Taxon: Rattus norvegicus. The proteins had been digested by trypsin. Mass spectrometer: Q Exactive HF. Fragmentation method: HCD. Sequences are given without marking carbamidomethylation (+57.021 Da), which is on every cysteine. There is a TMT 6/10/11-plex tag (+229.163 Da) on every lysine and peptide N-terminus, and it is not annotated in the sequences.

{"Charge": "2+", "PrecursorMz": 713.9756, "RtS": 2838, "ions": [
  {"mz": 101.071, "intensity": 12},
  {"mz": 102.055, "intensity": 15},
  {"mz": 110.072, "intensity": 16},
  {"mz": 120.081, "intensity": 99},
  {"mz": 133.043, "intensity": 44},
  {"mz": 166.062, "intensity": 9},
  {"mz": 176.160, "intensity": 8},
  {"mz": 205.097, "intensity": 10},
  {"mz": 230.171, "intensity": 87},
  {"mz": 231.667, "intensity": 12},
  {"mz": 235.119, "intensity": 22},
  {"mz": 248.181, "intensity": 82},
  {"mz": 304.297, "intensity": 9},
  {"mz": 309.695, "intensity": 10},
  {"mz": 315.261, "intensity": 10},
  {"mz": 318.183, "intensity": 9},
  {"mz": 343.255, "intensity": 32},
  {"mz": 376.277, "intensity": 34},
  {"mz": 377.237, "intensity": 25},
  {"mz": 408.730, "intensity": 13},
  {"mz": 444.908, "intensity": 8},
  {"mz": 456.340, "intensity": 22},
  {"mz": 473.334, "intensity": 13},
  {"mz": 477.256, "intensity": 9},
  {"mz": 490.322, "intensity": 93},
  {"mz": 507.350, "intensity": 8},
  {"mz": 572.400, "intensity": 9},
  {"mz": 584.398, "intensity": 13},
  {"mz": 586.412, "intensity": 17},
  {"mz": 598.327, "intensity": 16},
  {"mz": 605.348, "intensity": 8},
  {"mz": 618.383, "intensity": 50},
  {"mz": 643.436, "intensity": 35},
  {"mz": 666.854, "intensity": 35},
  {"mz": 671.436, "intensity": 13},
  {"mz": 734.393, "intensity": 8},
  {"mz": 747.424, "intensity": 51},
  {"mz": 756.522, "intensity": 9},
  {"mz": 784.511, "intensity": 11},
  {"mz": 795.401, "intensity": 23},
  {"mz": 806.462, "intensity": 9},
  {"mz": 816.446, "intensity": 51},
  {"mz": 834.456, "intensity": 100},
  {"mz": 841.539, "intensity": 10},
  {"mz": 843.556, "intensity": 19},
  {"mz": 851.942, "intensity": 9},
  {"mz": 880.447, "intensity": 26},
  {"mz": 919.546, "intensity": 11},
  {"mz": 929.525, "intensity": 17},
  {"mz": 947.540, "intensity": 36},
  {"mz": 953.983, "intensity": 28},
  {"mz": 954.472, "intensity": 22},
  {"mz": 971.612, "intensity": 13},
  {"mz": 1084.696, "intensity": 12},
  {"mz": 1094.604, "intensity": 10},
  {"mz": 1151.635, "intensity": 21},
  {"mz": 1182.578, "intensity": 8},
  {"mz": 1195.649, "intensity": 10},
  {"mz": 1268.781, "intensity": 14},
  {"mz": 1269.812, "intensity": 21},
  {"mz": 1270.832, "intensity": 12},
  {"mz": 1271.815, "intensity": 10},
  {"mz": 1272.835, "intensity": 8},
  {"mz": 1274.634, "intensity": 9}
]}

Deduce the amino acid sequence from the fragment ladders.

The precursor at m/z 713.9756 with charge 2+ has a neutral mass of 1425.937 Da.

The y series is read from the C-terminus and starts from water plus a proton (19.018):
y1 376.277: +357.259 = K(+229.16)
y3 586.412: +210.135 = a gap that fits L/I + P (order open)
y4 643.436: +57.024 = G
y5 756.522: +113.086 = L/I
y6 843.556: +87.034 = S
y7 971.612: +128.056 = Q
y8 1084.696: +113.084 = L/I
Gap from the last y ion to MH+: 342.25 = L/I with the terminal +229.16

b ions: N-terminus first, starting mass one proton (1.007):
b1 343.255: +342.248 = L/I with the terminal +229.16
b2 456.340: +113.085 = L/I
b3 584.398: +128.058 = Q
b4 671.436: +87.038 = S
b5 784.511: +113.075 = L/I
b6 841.539: +57.028 = G
Mass difference, last b ion to MH+ minus H2O: 567.39 = a gap, not read here

Sequence with mass gaps: LLQSLG<gap 210.135>K. Any L could be I.

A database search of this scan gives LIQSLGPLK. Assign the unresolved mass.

- PL: calculated 210.137, observed 210.135
The peptide's calculated mass is 1425.932 Da.

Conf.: very high
Interpreted peaks: {"376.28": "y1", "586.41": "y3", "643.44": "y4", "756.52": "y5", "843.56": "y6", "971.61": "y7", "1084.70": "y8", "343.26": "b1", "456.34": "b2", "584.40": "b3", "671.44": "b4", "784.51": "b5", "841.54": "b6", "315.26": "a1", "101.07": "Imm-Q", "230.17": "intact tag"}